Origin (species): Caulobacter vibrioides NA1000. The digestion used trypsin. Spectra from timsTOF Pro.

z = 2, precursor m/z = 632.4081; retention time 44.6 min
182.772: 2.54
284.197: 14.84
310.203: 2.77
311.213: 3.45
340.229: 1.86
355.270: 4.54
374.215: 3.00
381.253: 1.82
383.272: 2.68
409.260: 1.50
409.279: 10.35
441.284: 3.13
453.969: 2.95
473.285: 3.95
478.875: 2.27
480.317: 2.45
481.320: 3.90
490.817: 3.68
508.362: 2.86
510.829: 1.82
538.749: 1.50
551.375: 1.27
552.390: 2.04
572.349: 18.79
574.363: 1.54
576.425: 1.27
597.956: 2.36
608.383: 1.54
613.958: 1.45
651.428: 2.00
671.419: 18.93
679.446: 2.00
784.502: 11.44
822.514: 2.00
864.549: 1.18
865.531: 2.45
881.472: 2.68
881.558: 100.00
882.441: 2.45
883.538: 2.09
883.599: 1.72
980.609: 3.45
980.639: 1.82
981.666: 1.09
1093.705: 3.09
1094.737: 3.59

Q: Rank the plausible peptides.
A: AVLVPLVVVAAGR [almost certain]

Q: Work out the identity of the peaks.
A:
  881.558 y9
  671.419 y7
  572.349 y6
  284.197 b3
  784.502 y8
  409.279 int(VLVP)
  355.270 a4
  473.285 y5
  490.817 y10^2+
  441.284 y9^2+
  1093.705 y11
  374.215 y4
  383.272 b4
  480.317 b5
  980.639 y10

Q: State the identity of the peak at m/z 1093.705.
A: m/z 1093.705 corresponds to y11, i.e. the last 11 residues (LVPLVVVAAGR), charge 1+.